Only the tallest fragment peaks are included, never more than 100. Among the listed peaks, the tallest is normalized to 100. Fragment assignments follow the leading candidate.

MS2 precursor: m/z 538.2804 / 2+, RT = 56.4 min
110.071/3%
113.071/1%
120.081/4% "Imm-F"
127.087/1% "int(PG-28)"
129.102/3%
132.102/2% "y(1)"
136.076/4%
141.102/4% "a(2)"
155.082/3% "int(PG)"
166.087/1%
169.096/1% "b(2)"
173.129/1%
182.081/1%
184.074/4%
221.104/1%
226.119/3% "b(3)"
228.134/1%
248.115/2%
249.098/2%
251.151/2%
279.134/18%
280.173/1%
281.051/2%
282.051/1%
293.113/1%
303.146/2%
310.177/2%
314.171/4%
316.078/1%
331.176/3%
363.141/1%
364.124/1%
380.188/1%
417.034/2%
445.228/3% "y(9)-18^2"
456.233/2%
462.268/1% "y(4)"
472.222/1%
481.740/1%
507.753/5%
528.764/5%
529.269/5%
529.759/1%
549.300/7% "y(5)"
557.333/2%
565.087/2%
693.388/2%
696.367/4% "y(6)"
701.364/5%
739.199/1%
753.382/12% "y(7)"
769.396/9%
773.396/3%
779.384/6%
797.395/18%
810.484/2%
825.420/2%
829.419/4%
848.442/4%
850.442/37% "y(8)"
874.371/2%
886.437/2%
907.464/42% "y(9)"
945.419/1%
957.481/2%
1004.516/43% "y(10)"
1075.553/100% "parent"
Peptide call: APGPGFSSRSL
Assignment confidence: 0.99
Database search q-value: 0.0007 | Protein's organism: Homo sapiens

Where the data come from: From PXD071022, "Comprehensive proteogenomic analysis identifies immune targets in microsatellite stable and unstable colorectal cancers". In terms of species, the sample is from Homo sapiens. The sample: material: primary tumor tissue (colon); clinical group: colorectal adenocarcinoma; extract: HLA class I peptides (W6/32 immunoprecipitation). The peptides went into the measurement without being digested by a protease. Acquired on Orbitrap Ascend.